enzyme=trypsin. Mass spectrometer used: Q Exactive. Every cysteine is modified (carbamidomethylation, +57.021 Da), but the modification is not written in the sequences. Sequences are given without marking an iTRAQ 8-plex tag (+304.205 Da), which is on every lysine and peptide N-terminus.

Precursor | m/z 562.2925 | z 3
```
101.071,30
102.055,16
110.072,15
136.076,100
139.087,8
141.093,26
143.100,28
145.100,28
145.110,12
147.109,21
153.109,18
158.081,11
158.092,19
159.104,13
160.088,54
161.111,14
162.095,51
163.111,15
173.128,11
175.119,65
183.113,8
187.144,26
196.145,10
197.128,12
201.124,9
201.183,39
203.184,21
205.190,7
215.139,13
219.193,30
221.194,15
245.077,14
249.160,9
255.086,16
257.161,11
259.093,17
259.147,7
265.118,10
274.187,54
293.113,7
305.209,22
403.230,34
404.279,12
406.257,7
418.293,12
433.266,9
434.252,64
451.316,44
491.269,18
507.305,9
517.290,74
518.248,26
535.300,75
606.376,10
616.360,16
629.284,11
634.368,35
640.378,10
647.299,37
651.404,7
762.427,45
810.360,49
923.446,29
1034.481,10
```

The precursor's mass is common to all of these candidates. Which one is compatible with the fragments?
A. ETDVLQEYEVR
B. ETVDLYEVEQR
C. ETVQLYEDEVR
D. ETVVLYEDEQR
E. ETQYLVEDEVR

C. Matched b and y ions by option: 5 for A, 4 for B, 11 for C, 4 for D and 7 for E.

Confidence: confident
Fragment matches: {"175.119": "y1+ +R", "274.187": "y2+ +V", "403.230": "y3+ +E", "518.248": "y4+ +D", "647.299": "y5+ +E", "810.360": "y6+ +Y", "923.446": "y7+ +L", "434.252": "b1+ +E", "535.300": "b2+ +T", "634.368": "b3+ +V", "762.427": "b4+ +Q", "158.092": "y1-NH3+", "257.161": "y2-NH3+", "629.284": "y5-H2O+", "1034.481": "y8-NH3+", "517.290": "b2-H2O+", "616.360": "b3-H2O+", "406.257": "a1+", "507.305": "a2+", "606.376": "a3+", "173.128": "internal-TV-CO", "183.113": "internal-TV-H2O", "201.124": "internal-TV", "245.077": "internal-ED", "265.118": "internal-YE-CO", "293.113": "internal-YE", "101.071": "Imm-Q", "102.055": "Imm-E", "136.076": "Imm-Y", "305.209": "tag ion"}